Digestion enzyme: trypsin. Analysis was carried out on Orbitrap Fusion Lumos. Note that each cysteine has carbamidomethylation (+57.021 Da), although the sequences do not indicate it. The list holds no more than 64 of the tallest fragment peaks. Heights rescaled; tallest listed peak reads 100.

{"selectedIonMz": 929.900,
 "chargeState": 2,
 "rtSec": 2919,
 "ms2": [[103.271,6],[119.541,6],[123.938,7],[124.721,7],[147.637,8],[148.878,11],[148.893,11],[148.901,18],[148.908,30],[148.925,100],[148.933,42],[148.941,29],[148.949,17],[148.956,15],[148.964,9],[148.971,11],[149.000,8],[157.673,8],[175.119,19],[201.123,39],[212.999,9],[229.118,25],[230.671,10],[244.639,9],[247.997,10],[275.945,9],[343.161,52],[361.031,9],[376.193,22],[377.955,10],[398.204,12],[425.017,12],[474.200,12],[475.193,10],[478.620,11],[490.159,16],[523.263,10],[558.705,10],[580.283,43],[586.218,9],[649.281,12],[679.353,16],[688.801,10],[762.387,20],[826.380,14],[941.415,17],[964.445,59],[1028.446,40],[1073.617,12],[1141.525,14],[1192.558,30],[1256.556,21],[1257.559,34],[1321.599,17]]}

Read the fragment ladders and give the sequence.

The precursor has m/z 929.900 and charge 2+, which gives a neutral mass of 1857.785 Da.

Beginning at water plus a proton (19.018), read the y ions from the C-terminus:
y1 175.119: +156.101 = R
y3 376.193: +201.074 = maybe N + S; order not shown
y4 523.263: +147.070 = F
y5 580.283: +57.020 = G
y6 679.353: +99.070 = V
y7 826.380: +147.027 = M(+15.99)
y8 941.415: +115.035 = D
y9 1028.446: +87.031 = S
y10 1141.525: +113.079 = L/I
y11 1256.556: +115.031 = D
Interval from the last y ion to the full peptide (MH+): 602.24 = a gap (residues unknown)

b series (read from the N-terminus; start 1.007, a proton):
b2 229.118: +228.111 = maybe D + L/I, or E + V, or M + P; order not shown
b3 343.161: +114.043 = N
b4 474.200: +131.039 = M

Across the two ladders, b 474.200 to the complement of y 1256.556: 129.04 = E

Sequence with mass gaps: [228.111]NMEDLSDM[+15.9949]VGF[201.074]R. L is written for L/I.

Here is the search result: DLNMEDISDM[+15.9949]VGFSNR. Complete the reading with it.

228.111 Da is DL, whose residues add up to 228.111.
201.074 Da is SN, whose residues add up to 201.075.
Its calculated mass is 1857.787 Da, and the precursor gives 1857.785.

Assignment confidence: almost certain
Peak assignments:
- y(1), 175.119
- a(2), 201.123
- b(2), 229.118
- b(3), 343.161
- y(3), 376.193
- b(4), 474.200
- NMED internal, 490.159
- y(4), 523.263
- y(5), 580.283
- b(5)-NH3, 586.218
- y(6), 679.353
- y(7)-CH4SO, 762.387
- y(7), 826.380
- y(8), 941.415
- y(9)-CH4SO, 964.445
- y(9), 1028.446
- y(10), 1141.525
- y(11)-CH4SO, 1192.558
- y(11), 1256.556
- y(12)-CH4SO, 1321.599